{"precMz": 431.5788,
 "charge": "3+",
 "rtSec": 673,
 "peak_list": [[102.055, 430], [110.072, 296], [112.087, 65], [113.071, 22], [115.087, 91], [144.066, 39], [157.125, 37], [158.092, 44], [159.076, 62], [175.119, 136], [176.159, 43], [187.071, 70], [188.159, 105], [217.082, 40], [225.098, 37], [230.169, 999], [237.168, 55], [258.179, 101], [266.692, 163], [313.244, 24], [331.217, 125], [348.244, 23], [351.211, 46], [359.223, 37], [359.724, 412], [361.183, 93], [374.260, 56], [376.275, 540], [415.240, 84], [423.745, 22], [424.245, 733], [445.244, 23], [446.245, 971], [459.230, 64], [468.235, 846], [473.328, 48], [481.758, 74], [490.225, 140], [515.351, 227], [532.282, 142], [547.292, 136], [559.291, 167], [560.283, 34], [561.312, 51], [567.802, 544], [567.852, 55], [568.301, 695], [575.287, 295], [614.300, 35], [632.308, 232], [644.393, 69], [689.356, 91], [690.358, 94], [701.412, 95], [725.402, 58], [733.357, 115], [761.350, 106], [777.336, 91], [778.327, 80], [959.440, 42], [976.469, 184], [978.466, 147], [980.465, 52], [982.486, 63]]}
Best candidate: (+229.16)-TDEGERK(+229.16), 99%
Modified residues: a TMT 6/10/11-plex tag on the N-terminus and a TMT 6/10/11-plex tag on K7
Formula: C48[13C]8H95N13[15N]2O19
Theoretical neutral mass: 1291.7138 Da
Error: +0.6 ppm
Bonds covered: 6 of 6
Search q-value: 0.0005
Protein match: Laminin subunit beta-1 (LAMB1, P07942)
Species: Homo sapiens
Precursor neutral mass: 1291.715 Da
Order not shown by the fragments: none
Assignments: 230.169 [cleaved tag]; 446.245 [b2]; 424.245 [y5(2+)]; 376.275 [y1]; 102.055 [E immonium]; 359.724 [y4(2+)]; 575.287 [b3]; 632.308 [b4]; 515.351 [y2-NH3]; 266.692 [y2(2+)]; 547.292 [a3]; 331.217 [b1]; 733.357 [a5]; 761.350 [b5]; 258.179 [y2-NH3(2+)]; 701.412 [y4-NH3]; 415.240 [y5-H2O(2+)]; 481.758 [y6(2+)]; 187.071 [internal EG]; 644.393 [y3-NH3]; 112.087 [R-NH3 immonium]; 459.230 [b6(2+)]; 159.076 [internal EG-CO]; 351.211 [y4-NH3(2+)]; 614.300 [b4-H2O]

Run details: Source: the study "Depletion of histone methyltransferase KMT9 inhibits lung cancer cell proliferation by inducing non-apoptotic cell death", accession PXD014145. The sample analysed here came from Homo sapiens. For digestion, trypsin was used. Peptides were fragmented with HCD and the spectra were recorded on Q Exactive.